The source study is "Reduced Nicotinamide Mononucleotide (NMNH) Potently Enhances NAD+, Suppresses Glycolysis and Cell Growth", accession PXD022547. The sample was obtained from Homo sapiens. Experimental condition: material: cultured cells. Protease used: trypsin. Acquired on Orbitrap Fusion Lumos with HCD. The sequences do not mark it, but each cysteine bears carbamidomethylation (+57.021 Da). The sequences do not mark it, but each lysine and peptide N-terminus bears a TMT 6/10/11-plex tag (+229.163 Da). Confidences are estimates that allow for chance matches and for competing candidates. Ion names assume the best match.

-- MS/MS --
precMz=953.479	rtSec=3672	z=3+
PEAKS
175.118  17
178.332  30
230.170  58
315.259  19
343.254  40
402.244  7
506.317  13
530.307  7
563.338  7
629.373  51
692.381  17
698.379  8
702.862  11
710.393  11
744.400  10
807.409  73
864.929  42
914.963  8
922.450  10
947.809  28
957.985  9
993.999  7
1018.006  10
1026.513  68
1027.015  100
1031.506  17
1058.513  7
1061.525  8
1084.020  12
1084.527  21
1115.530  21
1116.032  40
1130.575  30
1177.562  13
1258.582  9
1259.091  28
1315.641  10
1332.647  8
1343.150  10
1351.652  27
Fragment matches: 175.118 = y1 | 402.244 = y3 | 530.307 = y4 | 629.373 = y5 | 744.400 = y6 | 1031.506 = y9 | 1130.575 = y10 | 1332.647 = y12 | 1026.513 = y17++ | 1084.020 = y18++ | 1258.582 = y21++ | 343.254 = b1 | 506.317 = b2 | 563.338 = b3 | 692.381 = b4 | 807.409 = b5 | 698.379 = b9++ | 864.929 = b12++ | 957.985 = b14++ | 1115.530 = b17++ | 1018.006 = y17-NH3++ | 315.259 = a1 | 947.809 = precursor-NH3+++ | 230.170 = cleaved tag | 1027.015 = y17++ isotope | 1084.527 = y18++ isotope | 1116.032 = b17++ isotope
Candidate peptides:
#1 IYGEN(+0.98)GSKSMSDVSAEDVQNLR (0.99)
Mods: deamidation on N5 | Calculated mass: 2857.4169 Da | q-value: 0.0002 | Protein match: LIM domain only protein 7 (LMO7, Q8WWI1) | Residues: 696-717 | Observed mass: 2857.415 Da | Residues whose order the peaks leave open: G6-S9, S11-D12, A15-E16, N20-L21